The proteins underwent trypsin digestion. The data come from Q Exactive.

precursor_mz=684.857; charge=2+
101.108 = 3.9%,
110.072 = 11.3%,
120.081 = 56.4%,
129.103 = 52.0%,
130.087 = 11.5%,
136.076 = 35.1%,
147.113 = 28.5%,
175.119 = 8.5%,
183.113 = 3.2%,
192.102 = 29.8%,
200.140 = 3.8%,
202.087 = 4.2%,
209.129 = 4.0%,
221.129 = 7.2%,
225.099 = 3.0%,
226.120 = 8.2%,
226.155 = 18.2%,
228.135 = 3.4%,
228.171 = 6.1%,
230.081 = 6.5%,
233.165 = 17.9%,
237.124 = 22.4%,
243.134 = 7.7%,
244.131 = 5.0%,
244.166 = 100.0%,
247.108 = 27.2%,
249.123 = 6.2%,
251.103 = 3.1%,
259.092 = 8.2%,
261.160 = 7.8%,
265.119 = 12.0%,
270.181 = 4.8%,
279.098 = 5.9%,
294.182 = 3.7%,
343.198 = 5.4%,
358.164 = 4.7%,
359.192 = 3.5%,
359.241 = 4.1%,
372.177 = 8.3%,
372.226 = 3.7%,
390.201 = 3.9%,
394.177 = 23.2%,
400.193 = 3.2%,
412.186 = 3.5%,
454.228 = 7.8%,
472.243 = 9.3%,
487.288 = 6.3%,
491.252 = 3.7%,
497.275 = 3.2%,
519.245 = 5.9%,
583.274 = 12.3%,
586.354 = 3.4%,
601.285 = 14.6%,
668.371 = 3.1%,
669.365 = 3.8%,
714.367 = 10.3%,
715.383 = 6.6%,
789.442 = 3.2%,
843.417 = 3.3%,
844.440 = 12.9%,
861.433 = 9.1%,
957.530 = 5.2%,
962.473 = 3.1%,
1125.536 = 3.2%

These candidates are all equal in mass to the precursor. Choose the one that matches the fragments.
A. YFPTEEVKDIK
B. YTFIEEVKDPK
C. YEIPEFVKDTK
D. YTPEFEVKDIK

B

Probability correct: 99%
Assignments: 101.11 imm(K); 120.08 imm(F); 129.10 y1-18; 130.09 y1-17; 136.08 imm(Y); 147.11 y1; 221.13 TF-28 internal; 226.16 y2-18; 228.17 VK internal; 233.17 FI-28 internal; 237.12 a2; 243.13 IE internal; 244.13 KD internal; 244.17 y2; 247.11 b2-18; 249.12 TF internal; 259.09 EE internal; 261.16 FI internal; 265.12 b2; 343.20 VKD internal; 359.19 y3; 372.18 IEE internal; 390.20 FIE internal; 394.18 b3-18; 412.19 b3; 472.24 EVKD internal; 487.29 y4; 491.25 TFIE internal; 519.25 FIEE internal; 586.35 y5; 844.44 y7; 957.53 y8; 1125.54 b9